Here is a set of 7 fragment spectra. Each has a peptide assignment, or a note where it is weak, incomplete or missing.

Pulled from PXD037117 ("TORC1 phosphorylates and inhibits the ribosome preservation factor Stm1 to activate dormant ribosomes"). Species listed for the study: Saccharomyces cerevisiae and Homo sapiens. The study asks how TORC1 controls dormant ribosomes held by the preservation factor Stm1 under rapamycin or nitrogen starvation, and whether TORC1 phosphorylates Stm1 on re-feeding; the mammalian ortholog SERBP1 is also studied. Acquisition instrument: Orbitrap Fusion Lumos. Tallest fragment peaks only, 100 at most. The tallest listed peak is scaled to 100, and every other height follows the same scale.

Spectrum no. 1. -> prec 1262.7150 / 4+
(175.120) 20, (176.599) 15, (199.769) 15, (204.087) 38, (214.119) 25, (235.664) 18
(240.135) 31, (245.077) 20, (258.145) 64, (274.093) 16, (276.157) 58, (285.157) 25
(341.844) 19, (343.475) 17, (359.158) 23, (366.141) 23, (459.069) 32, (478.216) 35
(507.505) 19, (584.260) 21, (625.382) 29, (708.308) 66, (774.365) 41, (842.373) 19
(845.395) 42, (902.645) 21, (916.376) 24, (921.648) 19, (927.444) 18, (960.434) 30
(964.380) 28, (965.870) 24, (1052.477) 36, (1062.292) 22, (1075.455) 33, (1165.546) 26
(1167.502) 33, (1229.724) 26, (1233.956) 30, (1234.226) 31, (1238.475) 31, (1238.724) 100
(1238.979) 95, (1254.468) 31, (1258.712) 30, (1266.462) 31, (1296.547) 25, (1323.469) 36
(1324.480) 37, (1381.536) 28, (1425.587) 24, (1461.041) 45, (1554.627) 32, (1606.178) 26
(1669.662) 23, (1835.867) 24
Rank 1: unassigned

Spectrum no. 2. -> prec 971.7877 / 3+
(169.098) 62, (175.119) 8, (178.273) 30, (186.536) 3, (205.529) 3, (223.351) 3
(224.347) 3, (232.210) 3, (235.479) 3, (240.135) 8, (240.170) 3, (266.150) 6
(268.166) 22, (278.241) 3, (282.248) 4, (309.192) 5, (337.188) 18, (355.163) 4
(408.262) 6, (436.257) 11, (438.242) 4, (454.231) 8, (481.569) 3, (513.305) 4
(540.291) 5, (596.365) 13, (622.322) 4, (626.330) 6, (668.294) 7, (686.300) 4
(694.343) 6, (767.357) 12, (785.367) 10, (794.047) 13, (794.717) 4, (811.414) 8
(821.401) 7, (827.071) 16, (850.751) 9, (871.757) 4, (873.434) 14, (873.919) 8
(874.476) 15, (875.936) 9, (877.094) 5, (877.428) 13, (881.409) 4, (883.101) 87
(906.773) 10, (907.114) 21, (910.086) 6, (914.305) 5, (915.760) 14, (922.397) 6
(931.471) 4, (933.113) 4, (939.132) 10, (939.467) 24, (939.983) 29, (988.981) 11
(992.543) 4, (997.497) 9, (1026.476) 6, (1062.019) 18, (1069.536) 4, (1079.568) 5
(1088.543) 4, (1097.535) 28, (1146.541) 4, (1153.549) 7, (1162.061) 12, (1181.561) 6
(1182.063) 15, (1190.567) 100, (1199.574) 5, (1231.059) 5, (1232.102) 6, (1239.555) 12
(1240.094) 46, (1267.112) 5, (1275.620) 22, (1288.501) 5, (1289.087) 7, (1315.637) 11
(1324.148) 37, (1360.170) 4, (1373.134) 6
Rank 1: PAPAVGEAEDKENQQATSGPNQPS[Phospho]VRR - 0.95
Monoisotopic mass: 2912.3414 Da
Error: -0.0 ppm
Residues whose order the peaks leave open: P1-A2, G6-E7, A8-D10, K11-Q22, P23-R26
Ions assigned:
  1190.567 y22-H3PO4(2+)
  169.098 b2
  1240.094 y23-H3PO4(2+)
  1324.148 y25-H3PO4(2+)
  939.983 y17-H3PO4(2+)
  1097.535 y20-H3PO4(2+)
  939.467 parent-H3PO4(3+) M+1
  268.166 int(PAV)
  1275.620 y24-H3PO4(2+)
  1062.019 y19-H3PO4(2+)
  337.188 b4
  915.760 y25(3+)
  596.365 y5-H3PO4
  1239.555 y22(2+)
  1162.061 y21-H3PO4(2+)
  988.981 y17(2+)
  436.257 b5
  939.132 parent-H3PO4(3+)
  997.497 y18-H3PO4(2+)
  875.936 y16-H3PO4(2+)
  175.119 y1
  454.231 int(PAVGE)
  240.135 int(APA)
  811.414 y15-H3PO4(2+)
  1289.087 y23(2+)
  266.150 b3
  1373.134 y25(2+)
  408.262 a5
  626.330 y12-H3PO4(2+)
  694.343 y5
  1079.568 y10-H3PO4
  1231.059 y22-NH3(2+)
  540.291 y10-H3PO4(2+)
  309.192 a4
  992.543 y9-H3PO4
  622.322 b7

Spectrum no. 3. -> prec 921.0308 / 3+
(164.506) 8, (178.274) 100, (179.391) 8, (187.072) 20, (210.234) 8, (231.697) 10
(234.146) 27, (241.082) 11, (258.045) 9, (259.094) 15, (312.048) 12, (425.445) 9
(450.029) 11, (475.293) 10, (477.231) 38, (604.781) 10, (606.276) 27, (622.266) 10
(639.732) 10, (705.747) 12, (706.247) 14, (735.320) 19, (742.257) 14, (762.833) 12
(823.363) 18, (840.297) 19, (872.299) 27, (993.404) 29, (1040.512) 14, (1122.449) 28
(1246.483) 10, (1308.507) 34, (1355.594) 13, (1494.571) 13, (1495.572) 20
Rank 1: unassigned

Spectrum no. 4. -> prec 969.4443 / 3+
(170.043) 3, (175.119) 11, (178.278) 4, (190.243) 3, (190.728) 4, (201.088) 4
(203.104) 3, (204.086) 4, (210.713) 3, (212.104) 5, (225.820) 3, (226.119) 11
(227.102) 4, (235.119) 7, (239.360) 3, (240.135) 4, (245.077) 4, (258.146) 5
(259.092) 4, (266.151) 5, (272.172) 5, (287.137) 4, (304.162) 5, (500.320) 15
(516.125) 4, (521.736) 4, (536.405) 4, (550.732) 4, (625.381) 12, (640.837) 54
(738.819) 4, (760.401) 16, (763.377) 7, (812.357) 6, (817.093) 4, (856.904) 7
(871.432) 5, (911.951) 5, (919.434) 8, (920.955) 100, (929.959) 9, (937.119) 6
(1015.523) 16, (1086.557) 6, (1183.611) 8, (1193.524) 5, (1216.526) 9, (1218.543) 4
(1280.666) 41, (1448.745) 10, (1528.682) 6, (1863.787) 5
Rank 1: not identified

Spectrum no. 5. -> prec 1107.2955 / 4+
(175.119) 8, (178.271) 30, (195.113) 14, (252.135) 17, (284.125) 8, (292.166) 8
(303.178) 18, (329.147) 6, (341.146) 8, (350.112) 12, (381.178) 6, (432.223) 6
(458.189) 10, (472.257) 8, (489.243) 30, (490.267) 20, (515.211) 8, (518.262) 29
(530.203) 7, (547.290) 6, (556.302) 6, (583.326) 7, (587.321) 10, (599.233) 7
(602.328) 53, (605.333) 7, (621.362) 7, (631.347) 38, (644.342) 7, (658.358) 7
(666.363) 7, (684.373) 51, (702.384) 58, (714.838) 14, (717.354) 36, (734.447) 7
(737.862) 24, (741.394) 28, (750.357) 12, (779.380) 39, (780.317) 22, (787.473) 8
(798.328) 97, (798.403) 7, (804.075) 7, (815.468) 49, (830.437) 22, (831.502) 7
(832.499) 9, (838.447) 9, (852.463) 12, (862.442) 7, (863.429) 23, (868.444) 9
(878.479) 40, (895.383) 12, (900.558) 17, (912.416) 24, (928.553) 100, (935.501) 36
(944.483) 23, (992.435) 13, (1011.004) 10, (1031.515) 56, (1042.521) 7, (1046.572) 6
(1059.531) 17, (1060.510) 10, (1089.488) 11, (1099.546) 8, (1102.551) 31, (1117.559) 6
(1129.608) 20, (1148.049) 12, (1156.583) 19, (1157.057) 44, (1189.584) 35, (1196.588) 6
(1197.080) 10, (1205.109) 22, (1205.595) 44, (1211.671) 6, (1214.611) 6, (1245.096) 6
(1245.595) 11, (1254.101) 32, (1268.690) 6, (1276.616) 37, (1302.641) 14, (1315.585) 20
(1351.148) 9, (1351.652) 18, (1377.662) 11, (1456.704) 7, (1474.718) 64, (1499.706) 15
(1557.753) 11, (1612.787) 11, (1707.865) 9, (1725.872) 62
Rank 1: AQEEGPGEPPPPELALLPPPPPPPPTPAT[Phospho]PTSSASNLDLGEQR - 0.95
Monoisotopic mass: 4425.1417 Da
Error: +2.5 ppm
Residues whose order the peaks leave open: A1-E3, P6-E8, P12-E13, L14-A15, P20-T26, P27-T29
Ions assigned:
  798.328 b8
  1474.718 y14
  1725.872 b17
  1031.515 y9
  602.328 y5
  1205.595 y24-H3PO4(2+) M+1
  779.380 y15-H3PO4(2+)
  631.347 int(PPPPEL)
  1276.616 y12
  717.354 y6
  1189.584 y11
  1254.101 y24(2+)
  1102.551 y10
  489.243 y4
  518.262 int(PPPPE)
  737.862 y14(2+)
  912.416 y17(2+)
  863.429 y17-H3PO4(2+)
  944.483 y8
  1205.109 y24-H3PO4(2+)
  780.317 b8-H2O
  830.437 y7
  1315.585 b13
  490.267 int(PPPPT)
  1156.583 y23-H3PO4(2+)
  303.178 y2
  1351.652 y26(2+) M+1
  1059.531 y21-H3PO4(2+)
  1499.706 b15
  195.113 int(PP)
  992.435 b10
  895.383 b9
  1148.049 y22-H2O(2+)
  350.112 int(PAT[Phospho])
  1377.662 y13
  1612.787 b16
  1089.488 b11
  1245.595 y24-NH3(2+)
  1557.753 y15-H3PO4
  458.189 b4
  587.321 int(PPPPPT)
  1011.004 y20-H3PO4(2+)
  1707.865 b17-H2O
  1351.148 y26(2+)
  175.119 y1
  341.146 int(EGPG)
  284.125 int(EGP)
  292.166 int(PPP)
  515.211 b5
  621.362 int(PPELAL)
  1456.704 y14-H2O
  605.333 int(PPPELA)
  583.326 int(PPPPPP)
  381.178 int(PGEP)
  1245.096 y24-H2O(2+)
  432.223 y3
  329.147 b3

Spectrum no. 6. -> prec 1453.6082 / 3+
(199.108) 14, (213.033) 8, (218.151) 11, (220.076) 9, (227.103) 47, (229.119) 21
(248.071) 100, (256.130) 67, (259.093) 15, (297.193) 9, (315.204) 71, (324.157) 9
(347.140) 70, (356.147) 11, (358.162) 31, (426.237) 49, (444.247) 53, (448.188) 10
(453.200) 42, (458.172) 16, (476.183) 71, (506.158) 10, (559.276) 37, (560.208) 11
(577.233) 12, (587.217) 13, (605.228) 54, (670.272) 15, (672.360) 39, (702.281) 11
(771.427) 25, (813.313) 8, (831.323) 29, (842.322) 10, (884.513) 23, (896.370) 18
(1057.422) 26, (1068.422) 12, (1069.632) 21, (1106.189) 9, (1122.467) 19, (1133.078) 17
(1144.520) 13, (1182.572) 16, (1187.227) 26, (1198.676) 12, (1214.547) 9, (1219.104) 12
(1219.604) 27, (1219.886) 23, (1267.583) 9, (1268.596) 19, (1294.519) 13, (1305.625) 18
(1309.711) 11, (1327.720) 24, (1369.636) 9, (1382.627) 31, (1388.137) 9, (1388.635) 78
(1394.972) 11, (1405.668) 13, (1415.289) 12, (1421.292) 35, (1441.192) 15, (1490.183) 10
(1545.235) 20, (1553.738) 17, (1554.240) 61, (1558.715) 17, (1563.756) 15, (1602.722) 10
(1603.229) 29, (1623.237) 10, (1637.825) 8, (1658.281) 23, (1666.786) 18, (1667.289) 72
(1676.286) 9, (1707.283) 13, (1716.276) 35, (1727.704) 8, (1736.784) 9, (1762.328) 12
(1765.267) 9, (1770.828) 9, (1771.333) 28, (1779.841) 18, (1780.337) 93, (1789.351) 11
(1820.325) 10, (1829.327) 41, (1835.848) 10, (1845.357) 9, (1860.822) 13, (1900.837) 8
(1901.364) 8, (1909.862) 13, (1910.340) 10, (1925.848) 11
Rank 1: unidentified

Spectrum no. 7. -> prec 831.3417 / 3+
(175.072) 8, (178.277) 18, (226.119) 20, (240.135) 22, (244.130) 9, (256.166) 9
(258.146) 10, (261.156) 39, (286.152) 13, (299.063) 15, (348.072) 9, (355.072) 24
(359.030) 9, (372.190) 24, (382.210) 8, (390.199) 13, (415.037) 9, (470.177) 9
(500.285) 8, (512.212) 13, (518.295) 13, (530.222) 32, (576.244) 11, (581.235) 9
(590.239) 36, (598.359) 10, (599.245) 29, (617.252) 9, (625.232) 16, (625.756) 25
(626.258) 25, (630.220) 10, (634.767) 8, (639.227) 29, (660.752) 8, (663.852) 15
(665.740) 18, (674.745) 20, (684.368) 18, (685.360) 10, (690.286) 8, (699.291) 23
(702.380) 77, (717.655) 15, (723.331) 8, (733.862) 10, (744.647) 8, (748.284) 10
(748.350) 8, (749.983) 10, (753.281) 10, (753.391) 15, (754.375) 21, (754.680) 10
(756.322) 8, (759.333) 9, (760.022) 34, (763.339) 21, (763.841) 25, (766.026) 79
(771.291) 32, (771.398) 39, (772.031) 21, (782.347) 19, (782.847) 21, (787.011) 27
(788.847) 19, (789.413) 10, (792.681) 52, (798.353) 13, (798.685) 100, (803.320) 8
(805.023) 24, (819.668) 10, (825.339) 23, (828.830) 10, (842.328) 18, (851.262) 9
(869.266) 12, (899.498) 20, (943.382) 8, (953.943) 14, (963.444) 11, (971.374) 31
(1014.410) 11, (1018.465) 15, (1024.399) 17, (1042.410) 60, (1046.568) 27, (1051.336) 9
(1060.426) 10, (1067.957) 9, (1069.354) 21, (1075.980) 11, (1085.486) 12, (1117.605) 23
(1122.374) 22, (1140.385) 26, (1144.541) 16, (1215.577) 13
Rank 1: EREDS[Phospho]GDAEAHAFKS[Phospho]PSKENK - 0.95 / EREDS[Phospho]GDAEAHAFKSPS[Phospho]KENK - 0.05
The doubt is over which residue is modified.
Monoisotopic mass: 2491.0054 Da
Error: -0.9 ppm
Residues whose order the peaks leave open: E1-R2, E3-D4, S5-D7, A8-E9, K14-S15, P16-S17, N20-K21
Ions assigned for the first candidate:
  798.685 parent-H3PO4(3+)
  702.380 y6
  1042.410 b10-H3PO4
  771.398 y7-H3PO4
  261.156 y2
  590.239 b11-H3PO4(2+)
  771.291 b7-H3PO4
  530.222 b4
  971.374 b9-H3PO4
  599.245 b5-H3PO4
  639.227 b11(2+)
  1046.568 y9-H3PO4
  1140.385 b10
  626.258 b12-H3PO4(2+) M+1
  625.756 b12-H3PO4(2+)
  763.841 b14-H3PO4(2+) M+1
  372.190 y3-H2O
  825.339 parent-H2O(3+)
  699.291 b13-H3PO4(2+)
  1117.605 y10-H3PO4
  240.135 int(KE-H2O)
  1122.374 b10-H2O
  763.339 b14-H3PO4(2+)
  1069.354 b9
  899.498 y8-H3PO4
  674.745 b12(2+)
  665.740 b12-H2O(2+)
  684.368 y6-H2O
  842.328 b8-H3PO4
  1144.541 y9
  390.199 y3
  518.295 y4
  1215.577 y10
  286.152 b2
  512.212 b4-H2O
  869.266 b7
  748.284 b13(2+)
  630.220 b11-H2O(2+)
  685.360 y6-NH3
  258.146 int(KE)
  1051.336 b9-H2O
  851.262 b7-H2O
  244.130 y2-NH3
  803.320 b14-H2O(2+)
  500.285 y4-H2O